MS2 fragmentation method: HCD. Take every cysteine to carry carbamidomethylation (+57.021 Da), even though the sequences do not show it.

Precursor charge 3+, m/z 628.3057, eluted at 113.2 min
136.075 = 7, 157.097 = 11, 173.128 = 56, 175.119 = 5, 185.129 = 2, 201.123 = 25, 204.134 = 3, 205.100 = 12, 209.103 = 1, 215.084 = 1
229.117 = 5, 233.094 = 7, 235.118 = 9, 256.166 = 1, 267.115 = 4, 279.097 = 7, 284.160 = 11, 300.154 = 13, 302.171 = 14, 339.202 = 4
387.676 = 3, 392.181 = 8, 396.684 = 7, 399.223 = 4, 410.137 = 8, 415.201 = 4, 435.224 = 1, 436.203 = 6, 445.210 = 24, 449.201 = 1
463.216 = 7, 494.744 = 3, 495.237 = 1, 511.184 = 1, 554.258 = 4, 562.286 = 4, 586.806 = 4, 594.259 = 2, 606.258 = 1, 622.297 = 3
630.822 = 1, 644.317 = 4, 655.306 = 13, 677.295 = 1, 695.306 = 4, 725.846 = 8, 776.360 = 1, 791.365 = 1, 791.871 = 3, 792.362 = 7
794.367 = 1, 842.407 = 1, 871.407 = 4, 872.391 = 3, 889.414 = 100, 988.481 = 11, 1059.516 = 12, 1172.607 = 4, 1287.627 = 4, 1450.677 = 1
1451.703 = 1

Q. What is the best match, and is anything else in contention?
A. SLTMYDLAVPHTSYER (prob. 99%)

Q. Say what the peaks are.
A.
ion	m/z
Imm-Y	136.075
a2	173.128
y1	175.119
internal LA	185.129
b2	201.123
internal TM-CO	205.100
internal TM-H2O	215.084
internal DL	229.117
internal TM	233.094
internal PH	235.118
internal YD	279.097
b3-H2O	284.160
internal DLA	300.154
b3	302.171
y6-H2O^2+	387.676
internal YDL	392.181
y6^2+	396.684
internal DLAV	399.223
internal MYD	410.137
b4-H2O	415.201
y7-H2O^2+	436.203
y7^2+	445.210
internal YDLA	463.216
y8^2+	494.744
internal TMYD	511.184
y4	554.258
y10^2+	586.806
precursor-H2O^3+	622.297
y11^2+	644.317
y5	655.306
y12^2+	725.846
y13^2+	791.365
y6	792.362
y7-H2O	871.407
y7-NH3	872.391
y7	889.414
y8	988.481
y9	1059.516
y10	1172.607
y11	1287.627
y12	1450.677

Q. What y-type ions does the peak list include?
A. y1, y4, y5, y6, y7, y8, y9, y10, y11, y12 and y13.

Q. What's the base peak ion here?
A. At m/z 889.414: y7, corresponding to the last 7 residues (PHTSYER), charge 1+.